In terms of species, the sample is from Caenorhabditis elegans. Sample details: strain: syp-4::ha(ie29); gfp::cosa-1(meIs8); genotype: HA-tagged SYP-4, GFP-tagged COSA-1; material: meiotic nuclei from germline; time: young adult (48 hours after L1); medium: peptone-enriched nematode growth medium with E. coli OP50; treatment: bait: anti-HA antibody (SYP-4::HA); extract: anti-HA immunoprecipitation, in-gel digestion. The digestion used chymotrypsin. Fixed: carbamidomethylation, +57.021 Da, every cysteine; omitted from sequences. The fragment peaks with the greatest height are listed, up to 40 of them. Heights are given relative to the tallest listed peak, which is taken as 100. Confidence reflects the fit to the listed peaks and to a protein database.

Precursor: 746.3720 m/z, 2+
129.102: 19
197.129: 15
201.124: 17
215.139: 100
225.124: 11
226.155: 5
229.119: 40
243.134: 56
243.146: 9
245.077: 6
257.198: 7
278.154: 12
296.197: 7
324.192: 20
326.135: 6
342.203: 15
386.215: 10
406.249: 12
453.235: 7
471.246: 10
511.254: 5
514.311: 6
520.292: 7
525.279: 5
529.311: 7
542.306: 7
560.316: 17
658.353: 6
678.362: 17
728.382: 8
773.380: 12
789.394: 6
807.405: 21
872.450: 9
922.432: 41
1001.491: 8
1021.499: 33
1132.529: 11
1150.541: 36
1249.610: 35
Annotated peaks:
278.154  y2
406.249  y3
520.292  y4
678.362  y6
807.405  y7
922.432  y8
1021.499  y9
511.254  y9(2+)
1150.541  y10
1249.610  y11
243.134  b2
342.203  b3
471.246  b4
789.394  y7-H2O
1132.529  y10-H2O
225.124  b2-H2O
324.192  b3-H2O
453.235  b4-H2O
215.139  a2
201.124  int. VE-CO
229.119  int. VE
243.146  int. NK
245.077  int. DE
257.198  int. KK
Match: EIVEVDEGTNKKM (prob. 0.99)
Modified residues: none
Formula: C62H106N16O24S
Calculated monoisotopic mass: 1490.7287 Da
Mass error: +0.5 ppm
Intensity explained: 78%
Cleavages seen: 9 of 12
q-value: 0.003
Protein match: Protein LTV1 homolog (T23D8.3, O02327)
Observed mass: 1490.729 Da
Cleavage: one end was not made by the enzyme